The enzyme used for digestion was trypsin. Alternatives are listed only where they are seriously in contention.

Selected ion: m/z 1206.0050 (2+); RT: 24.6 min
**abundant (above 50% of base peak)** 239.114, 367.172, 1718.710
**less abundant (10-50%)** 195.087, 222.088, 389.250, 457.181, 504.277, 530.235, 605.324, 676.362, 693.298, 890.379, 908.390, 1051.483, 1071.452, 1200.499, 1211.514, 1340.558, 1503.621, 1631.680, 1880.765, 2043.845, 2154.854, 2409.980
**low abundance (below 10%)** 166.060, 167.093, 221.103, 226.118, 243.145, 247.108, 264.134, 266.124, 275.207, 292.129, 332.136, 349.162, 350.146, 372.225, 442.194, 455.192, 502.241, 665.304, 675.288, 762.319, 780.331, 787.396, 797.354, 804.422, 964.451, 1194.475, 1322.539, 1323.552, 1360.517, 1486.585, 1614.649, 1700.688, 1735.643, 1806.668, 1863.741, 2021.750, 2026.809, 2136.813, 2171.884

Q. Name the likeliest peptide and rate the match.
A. THQYYSQYEC[Carbamidomethyl]SC[Carbamidomethyl]QATDNKK 0.99

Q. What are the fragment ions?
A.
221.103	b2-H2O
239.114	b2
243.145	NK internal
264.134	QY-CO internal
266.124	HQ internal
275.207	y2
292.129	QY internal
349.162	b3-H2O
350.146	b3-NH3
367.172	b3
372.225	y3-NH3
389.250	y3
455.192	QYY internal
502.241	a4
504.277	y4
530.235	b4
605.324	y5
665.304	a5
675.288	b5-H2O
676.362	y6
693.298	b5
762.319	b6-H2O
780.331	b6
787.396	y7-NH3
804.422	y7
890.379	b7-H2O
908.390	b7
964.451	y8
1051.483	y9
1071.452	b8
1200.499	b9
1211.514	y10
1322.539	y11-H2O
1323.552	y11-H2O+i
1340.558	y11
1360.517	b10
1486.585	y12-NH3
1503.621	y12
1614.649	y13-NH3
1631.680	y13
1700.688	y14-H2O
1718.710	y14
1735.643	b13
1806.668	b14
2026.809	y16-H2O
2136.813	b17

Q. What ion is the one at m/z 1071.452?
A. The peak at m/z 1071.452 is b8: the first 8 residues (THQYYSQY), charge 1+.

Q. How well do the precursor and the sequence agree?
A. The theoretical m/z is 1206.0050, which gives an error of 0.0 ppm.